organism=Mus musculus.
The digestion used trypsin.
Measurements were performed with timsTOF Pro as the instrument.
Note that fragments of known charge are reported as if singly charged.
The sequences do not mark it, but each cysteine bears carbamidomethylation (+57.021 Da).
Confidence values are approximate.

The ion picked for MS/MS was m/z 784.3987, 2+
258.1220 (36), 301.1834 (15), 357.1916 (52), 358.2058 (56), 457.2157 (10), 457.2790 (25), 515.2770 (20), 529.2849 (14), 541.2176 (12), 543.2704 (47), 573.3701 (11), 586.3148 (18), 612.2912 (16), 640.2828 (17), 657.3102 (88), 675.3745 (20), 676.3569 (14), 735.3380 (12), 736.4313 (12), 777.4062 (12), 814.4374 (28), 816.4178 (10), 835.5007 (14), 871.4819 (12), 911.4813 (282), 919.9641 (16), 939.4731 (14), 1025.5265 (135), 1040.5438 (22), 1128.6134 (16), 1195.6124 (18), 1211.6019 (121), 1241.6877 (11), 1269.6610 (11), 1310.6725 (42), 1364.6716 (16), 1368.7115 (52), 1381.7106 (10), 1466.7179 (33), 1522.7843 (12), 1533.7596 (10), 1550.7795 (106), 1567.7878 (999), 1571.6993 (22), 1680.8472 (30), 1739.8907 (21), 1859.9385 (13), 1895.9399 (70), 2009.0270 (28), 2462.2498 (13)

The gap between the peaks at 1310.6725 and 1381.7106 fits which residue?
The match is alanine (A): gap 71.0381, residue mass 71.0371.

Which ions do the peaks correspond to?
b2 258.12, y3 301.18, b3 357.19, y4 358.21, y5 457.28, a4 515.28, b4 543.27, y6 586.31, b5-NH3 640.28, b5 657.31, y8 814.44, y9 911.48, y10 1025.53, y11 1211.60, y12 1310.67, b12 1364.67, y13 1381.71, precursor 1567.79

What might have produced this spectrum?
WAVWNPDLEVGPGK (99%)

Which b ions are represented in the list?
b2, b3, b4, b5 and b12.

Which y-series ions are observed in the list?
y3, y4, y5, y6, y8, y9, y10, y11, y12 and y13.

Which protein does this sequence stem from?
Nephrocystin-4 (Nphp4, P59240), residues 392 to 405.